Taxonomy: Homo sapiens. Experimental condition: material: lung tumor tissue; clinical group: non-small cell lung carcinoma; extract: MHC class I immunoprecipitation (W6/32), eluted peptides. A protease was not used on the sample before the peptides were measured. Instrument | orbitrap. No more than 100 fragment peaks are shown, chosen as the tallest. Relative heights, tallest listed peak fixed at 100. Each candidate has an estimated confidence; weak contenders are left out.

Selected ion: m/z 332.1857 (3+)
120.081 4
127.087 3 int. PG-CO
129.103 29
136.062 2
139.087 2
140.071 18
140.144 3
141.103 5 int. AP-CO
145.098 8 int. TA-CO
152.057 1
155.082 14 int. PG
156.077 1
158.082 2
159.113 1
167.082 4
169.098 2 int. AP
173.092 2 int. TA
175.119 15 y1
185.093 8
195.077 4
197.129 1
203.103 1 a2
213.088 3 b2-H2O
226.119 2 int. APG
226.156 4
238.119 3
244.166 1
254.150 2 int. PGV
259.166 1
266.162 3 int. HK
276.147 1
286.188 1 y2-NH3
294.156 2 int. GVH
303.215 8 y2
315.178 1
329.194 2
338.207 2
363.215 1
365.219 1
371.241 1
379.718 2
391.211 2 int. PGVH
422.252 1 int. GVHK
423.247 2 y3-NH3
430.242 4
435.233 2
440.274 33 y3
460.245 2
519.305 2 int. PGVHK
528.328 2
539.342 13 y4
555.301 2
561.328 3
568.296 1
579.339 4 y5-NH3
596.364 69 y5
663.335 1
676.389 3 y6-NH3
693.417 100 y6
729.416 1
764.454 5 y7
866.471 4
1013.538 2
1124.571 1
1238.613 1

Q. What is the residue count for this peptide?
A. Number of residues: 9.

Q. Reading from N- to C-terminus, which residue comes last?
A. Arginine (R).

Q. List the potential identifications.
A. ETAPGVHKR (99%)

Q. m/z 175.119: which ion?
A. It is y1 at m/z 175.119: the last residue (R), charge 1+.

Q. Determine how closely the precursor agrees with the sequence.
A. Error in ppm: -0.3 (calculated m/z 332.1858).

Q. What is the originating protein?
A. SH2 domain-containing protein 1A (SH2D1A, O60880), residues 67 to 75.

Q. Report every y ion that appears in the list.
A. y1, y2, y3, y4, y5, y6 and y7.